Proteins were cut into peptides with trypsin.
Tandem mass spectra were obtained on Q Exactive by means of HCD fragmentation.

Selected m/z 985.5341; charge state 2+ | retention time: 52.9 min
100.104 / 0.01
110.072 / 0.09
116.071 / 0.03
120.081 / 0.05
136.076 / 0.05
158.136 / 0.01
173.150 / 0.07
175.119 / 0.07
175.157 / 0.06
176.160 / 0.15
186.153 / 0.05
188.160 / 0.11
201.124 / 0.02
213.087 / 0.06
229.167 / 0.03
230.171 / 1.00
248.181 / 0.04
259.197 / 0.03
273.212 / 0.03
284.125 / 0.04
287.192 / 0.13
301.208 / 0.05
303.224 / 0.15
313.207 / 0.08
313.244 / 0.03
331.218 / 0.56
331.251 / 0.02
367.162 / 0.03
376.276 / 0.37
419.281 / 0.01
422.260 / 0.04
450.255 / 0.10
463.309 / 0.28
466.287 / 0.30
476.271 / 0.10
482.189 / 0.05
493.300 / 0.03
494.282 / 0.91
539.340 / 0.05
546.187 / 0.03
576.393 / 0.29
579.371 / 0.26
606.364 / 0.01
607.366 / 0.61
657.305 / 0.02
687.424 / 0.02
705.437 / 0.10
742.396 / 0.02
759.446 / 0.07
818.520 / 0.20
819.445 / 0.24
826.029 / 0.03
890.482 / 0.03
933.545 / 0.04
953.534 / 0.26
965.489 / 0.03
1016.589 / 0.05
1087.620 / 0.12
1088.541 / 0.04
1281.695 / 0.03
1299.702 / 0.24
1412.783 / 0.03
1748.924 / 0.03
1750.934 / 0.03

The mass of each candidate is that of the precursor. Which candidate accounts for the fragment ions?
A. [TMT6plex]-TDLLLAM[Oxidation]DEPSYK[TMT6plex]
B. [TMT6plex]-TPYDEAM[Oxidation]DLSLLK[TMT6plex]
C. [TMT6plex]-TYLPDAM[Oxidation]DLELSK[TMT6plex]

C fits best.

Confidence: 99%
Peaks accounted for: 376.276 y1, 463.309 y2, 576.393 y3, 705.437 y4, 818.520 y5, 933.545 y6, 331.218 b1, 494.282 b2, 607.366 b3, 819.445 b5, 890.482 b6, 687.424 y4-H2O, 1016.589 y7-CH4SO, 1087.620 y8-CH4SO, 1299.702 y10-CH4SO, 1412.783 y11-CH4SO, 476.271 b2-H2O, 1088.541 b8-CH4SO, 303.224 a1, 466.287 a2, 579.371 a3, 953.534 p-CH4SO²⁺, 201.124 int(LS), 213.087 int(PD), 284.125 int(PDA), 546.187 int(PDAM[Oxidation]D), 136.076 Y immonium, 230.171 intact tag